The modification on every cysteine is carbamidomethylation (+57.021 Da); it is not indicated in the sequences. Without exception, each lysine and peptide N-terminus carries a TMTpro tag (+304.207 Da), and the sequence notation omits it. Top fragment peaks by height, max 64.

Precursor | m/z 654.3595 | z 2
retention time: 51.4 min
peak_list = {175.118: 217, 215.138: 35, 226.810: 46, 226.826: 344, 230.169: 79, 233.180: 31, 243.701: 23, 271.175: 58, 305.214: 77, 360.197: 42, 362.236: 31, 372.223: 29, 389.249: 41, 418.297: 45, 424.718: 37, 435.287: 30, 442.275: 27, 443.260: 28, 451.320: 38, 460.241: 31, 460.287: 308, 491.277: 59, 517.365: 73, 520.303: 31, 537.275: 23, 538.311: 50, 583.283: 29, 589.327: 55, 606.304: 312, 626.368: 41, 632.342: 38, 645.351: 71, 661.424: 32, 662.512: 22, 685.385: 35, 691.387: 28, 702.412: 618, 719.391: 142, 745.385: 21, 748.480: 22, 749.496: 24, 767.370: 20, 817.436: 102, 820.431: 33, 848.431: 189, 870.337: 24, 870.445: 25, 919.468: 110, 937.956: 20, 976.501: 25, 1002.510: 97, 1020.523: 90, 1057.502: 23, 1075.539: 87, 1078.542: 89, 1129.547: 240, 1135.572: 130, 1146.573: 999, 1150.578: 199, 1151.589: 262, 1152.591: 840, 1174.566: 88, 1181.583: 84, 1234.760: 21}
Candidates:
1) GEDLEATIR | 99%
Precursor mass error: -0.7 ppm; Matched intensity: 38%; Cleavages seen: 8 of 8; Observed mass: 1306.704 Da; Order taken from the database: none
Identified fragments:
- 175.118: y1
- 271.175: y2-NH3
- 305.214: whole tag
- 362.236: b1
- 372.223: y3-NH3
- 389.249: y3
- 442.275: y4-H2O
- 443.260: y4-NH3
- 460.287: y4
- 491.277: b2
- 589.327: y5
- 606.304: b3
- 645.351: p-H2O++
- 685.385: y6-NH3
- 702.412: y6
- 719.391: b4
- 817.436: y7
- 820.431: a5
- 848.431: b5
- 919.468: b6
- 1002.510: b7-H2O
- 1020.523: b7

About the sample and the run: Protease for the digest: trypsin. Measurements were performed with Orbitrap Fusion Lumos as the instrument.